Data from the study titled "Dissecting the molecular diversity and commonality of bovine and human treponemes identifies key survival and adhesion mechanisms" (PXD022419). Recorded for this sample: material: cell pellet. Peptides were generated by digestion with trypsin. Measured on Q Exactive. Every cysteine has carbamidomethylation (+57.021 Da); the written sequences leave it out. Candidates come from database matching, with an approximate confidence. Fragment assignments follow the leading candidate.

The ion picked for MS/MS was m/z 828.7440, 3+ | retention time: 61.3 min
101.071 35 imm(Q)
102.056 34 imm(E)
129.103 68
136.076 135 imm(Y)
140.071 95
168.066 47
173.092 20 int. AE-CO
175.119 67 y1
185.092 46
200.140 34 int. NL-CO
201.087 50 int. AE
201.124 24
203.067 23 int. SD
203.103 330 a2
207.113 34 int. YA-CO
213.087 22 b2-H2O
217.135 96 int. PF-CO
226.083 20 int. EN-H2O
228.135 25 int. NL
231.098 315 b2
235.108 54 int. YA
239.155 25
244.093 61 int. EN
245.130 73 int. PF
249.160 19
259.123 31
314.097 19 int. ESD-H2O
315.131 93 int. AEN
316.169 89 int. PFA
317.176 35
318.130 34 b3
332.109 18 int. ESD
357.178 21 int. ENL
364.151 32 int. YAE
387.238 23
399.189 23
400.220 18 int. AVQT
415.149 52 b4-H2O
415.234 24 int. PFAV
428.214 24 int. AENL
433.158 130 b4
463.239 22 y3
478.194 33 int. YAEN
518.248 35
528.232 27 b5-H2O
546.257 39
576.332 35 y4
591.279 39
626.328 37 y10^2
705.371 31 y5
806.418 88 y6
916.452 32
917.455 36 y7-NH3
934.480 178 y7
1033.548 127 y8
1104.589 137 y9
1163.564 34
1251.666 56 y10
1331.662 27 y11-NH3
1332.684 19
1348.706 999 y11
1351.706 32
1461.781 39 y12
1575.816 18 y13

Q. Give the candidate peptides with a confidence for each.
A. TESDIYAENLPFAVQTELCKR, probability 0.99